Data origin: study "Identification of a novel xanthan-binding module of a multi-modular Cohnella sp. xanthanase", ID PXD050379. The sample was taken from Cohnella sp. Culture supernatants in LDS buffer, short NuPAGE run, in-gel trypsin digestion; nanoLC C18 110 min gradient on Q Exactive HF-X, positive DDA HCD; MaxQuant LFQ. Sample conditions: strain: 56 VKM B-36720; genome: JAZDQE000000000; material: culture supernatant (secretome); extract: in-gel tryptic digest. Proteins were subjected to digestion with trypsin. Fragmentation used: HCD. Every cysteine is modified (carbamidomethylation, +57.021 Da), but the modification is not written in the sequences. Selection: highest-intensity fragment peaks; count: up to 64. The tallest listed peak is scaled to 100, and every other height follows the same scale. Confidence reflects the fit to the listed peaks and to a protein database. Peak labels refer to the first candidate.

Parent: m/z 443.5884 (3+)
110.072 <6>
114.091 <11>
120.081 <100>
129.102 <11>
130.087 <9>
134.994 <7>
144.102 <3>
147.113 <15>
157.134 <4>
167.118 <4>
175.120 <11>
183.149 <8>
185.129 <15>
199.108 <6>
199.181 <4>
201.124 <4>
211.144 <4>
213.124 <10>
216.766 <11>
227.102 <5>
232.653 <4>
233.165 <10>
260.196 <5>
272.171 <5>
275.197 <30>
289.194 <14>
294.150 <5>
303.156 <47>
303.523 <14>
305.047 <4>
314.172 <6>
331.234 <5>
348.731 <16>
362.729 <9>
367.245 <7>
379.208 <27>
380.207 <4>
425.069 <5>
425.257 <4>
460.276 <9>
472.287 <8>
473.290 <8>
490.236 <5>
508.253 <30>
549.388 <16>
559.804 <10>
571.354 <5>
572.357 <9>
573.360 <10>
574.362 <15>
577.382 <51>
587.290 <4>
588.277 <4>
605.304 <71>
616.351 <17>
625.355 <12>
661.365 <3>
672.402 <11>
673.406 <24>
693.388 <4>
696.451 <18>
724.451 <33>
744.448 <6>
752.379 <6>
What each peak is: 120.081 [immonium F]; 175.120 [y1+]; 183.149 [a2+]; 199.108 [int(PE-CO)]; 211.144 [b2+]; 227.102 [int(PE)]; 232.653 [b4++]; 289.194 [b5++]; 294.150 [y5-H2O++]; 303.156 [y5++]; 362.729 [b6++]; 367.245 [b3+]; 379.208 [y3+]; 490.236 [y4-H2O+]; 508.253 [y4+]; 549.388 [a5+]; 559.804 [y9++]; 577.382 [b5+]; 587.290 [y5-H2O+]; 588.277 [y5-NH3+]; 605.304 [y5+]; 616.351 [y10++]; 696.451 [a6+]; 724.451 [b6+]; 752.379 [y6+]
Best candidate: PIRPLFPEGFR, 99%
Intensity explained: 60% | Backbone bonds with an ion: 9 of 10 | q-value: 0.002 | Precursor neutral mass: 1327.743 Da